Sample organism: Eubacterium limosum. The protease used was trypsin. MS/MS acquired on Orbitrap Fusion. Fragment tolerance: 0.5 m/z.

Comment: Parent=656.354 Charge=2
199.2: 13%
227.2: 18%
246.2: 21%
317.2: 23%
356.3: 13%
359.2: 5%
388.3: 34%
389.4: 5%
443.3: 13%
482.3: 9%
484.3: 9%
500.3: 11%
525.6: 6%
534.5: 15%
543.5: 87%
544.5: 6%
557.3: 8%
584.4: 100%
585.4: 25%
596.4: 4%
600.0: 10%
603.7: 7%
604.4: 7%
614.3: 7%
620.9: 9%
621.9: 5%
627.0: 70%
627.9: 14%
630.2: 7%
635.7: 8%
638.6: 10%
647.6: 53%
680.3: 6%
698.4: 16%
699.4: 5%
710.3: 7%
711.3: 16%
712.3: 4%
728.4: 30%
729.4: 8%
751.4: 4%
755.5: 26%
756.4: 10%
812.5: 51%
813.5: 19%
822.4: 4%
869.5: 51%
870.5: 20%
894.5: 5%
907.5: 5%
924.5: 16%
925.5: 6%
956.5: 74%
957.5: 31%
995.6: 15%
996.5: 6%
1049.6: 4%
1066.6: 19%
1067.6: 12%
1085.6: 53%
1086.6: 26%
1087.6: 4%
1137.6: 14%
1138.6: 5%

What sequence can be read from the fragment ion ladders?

The precursor ion at m/z 656.354 carries charge 2+, so its neutral mass is 1310.693 Da.

y ions: C-terminus first, starting mass water plus a proton (19.018):
y2 246.2: +227.2 = maybe A + R, or K/Q + V, or L/I + N; order not shown
y3 317.2: +71.0 = A
y4 388.3: +71.1 = A
y6 584.4: +196.1 = maybe P + V; order not shown
y7 698.4: +114.0 = N
y8 755.5: +57.1 = G
y9 812.5: +57.0 = G
y10 869.5: +57.0 = G
y11 956.5: +87.0 = S
y12 1085.6: +129.1 = E
The whole peptide (MH+) lies 226.1 above the last y ion, matching maybe E + P, or L/I + L/I; order not shown

b ladder, read from the N-terminal end, beginning with a proton (1.007):
b2 227.2: +226.2 = maybe E + P, or L/I + L/I; order not shown
b3 356.3: +129.1 = E
b4 443.3: +87.0 = S
b5 500.3: +57.0 = G
b6 557.3: +57.0 = G
b7 614.3: +57.0 = G
b8 728.4: +114.1 = N
b10 924.5: +196.1 = maybe P + V; order not shown
b11 995.6: +71.1 = A
b12 1066.6: +71.0 = A
b13 1137.6: +71.0 = A
Gap from the last b ion to MH+ - H2O: 156.1 = R

Combined: [gap 226.2]ESGGGN[gap 196.1]AAAR. These steps give only the mass of each gap.

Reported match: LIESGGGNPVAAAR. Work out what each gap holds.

LI weighs 226.168, for the gap of 226.2.
PV weighs 196.121, for the gap of 196.1.
Whole peptide: calculated 1310.694 Da, measured 1310.693.

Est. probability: 99%
Labelled peaks:
* 199.2 = a2
* 227.2 = b2
* 246.2 = y2
* 317.2 = y3
* 356.3 = b3
* 388.3 = y4
* 389.4 = y4 13C
* 443.3 = b4
* 482.3 = b5-H2O
* 500.3 = b5
* 534.5 = y12-H2O 2+
* 543.5 = y12 2+
* 557.3 = b6
* 584.4 = y6
* 585.4 = y6 13C
* 596.4 = b7-H2O
* 600.0 = y13 2+
* 614.3 = b7
* 647.6 = parent-H2O 2+
* 698.4 = y7
* 699.4 = y7 13C
* 710.3 = b8-H2O
* 711.3 = b8-NH3
* 712.3 = b8-NH3 13C
* 728.4 = b8
* 729.4 = b8 13C
* 755.5 = y8
* 756.4 = y8 13C
* 812.5 = y9
* 813.5 = y9 13C
* 869.5 = y10
* 870.5 = y10 13C
* 907.5 = b10-NH3
* 924.5 = b10
* 925.5 = b10 13C
* 956.5 = y11
* 957.5 = y11 13C
* 995.6 = b11
* 996.5 = b11 13C
* 1049.6 = b12-NH3
* 1066.6 = b12
* 1085.6 = y12
* 1086.6 = y12 13C
* 1137.6 = b13
* 1138.6 = b13 13C